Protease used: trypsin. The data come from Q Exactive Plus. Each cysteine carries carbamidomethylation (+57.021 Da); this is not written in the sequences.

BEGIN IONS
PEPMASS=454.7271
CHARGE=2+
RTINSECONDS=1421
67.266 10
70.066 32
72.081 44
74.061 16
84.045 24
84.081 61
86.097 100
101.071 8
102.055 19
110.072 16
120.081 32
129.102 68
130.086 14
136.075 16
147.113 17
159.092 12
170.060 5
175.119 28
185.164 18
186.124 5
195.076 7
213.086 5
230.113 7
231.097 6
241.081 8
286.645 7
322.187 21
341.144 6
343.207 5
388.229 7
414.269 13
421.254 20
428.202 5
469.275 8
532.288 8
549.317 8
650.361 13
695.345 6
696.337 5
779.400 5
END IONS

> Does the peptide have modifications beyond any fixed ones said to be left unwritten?
No.

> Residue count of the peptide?
A total of 7 residues.

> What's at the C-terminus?
Arginine, symbol R.

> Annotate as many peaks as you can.
175.119	y1 +R
322.187	y2 +F
421.254	y3 +V
549.317	y4 +Q
650.361	y5 +T
779.400	y6 +E
532.288	y4-NH3
241.081	b2-H2O
102.055	a1
231.097	a2
72.081	Imm-V
74.061	Imm-T
84.045	Imm-E-H2O
101.071	Imm-Q
120.081	Imm-F

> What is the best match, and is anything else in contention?
  EETQVFR [99%]